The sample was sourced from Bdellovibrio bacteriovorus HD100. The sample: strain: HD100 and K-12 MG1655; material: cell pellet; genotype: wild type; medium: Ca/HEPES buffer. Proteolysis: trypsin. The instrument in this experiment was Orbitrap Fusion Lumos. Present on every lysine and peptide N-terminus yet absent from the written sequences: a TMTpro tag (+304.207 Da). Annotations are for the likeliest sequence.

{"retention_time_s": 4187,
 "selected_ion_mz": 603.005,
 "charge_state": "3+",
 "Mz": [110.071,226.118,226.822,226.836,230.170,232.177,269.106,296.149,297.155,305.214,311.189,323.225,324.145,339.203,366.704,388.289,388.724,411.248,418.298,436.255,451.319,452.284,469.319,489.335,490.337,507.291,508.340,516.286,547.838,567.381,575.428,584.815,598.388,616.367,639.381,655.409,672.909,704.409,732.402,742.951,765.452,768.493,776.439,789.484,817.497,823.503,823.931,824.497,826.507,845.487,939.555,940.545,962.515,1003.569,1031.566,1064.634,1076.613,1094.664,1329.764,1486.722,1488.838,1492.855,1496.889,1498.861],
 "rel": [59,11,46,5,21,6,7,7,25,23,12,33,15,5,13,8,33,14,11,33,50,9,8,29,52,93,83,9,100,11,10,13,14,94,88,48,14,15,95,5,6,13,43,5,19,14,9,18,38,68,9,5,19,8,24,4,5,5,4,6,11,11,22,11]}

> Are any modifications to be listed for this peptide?
No, none.

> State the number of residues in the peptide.
Length: 10 residues.

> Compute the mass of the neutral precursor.
Mass (neutral) 1805.993 Da, computed as (m/z − 1.00728) × 3.

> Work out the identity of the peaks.
m/z 451.319: y1 +K
m/z 508.340: y2 +G
m/z 639.381: y3 +M
m/z 776.439: y4 +H
m/z 388.724: y4++
m/z 962.515: y5 +W
m/z 436.255: b1 +M
m/z 507.291: b2 +A
m/z 732.402: b4 +PQ
m/z 845.487: b5 +I
m/z 1031.566: b6 +W
m/z 584.815: b7++ +H
m/z 704.409: a4
m/z 817.497: a5
m/z 1003.569: a6
m/z 226.118: internal-PQ
m/z 269.106: internal-HM
m/z 296.149: internal-WH-CO
m/z 297.155: internal-APQ
m/z 324.145: internal-WH
m/z 339.203: internal-PQI
m/z 110.071: immonium H
m/z 305.214: whole tag

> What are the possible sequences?
MAPQIWHMGK, 0.99

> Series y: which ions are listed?
y1, y2, y3, y4 and y5.

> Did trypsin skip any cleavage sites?
No site was missed.

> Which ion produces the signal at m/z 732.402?
The ion b4 gives the peak at m/z 732.402; it corresponds to the first 4 residues (MAPQ), charge 1+.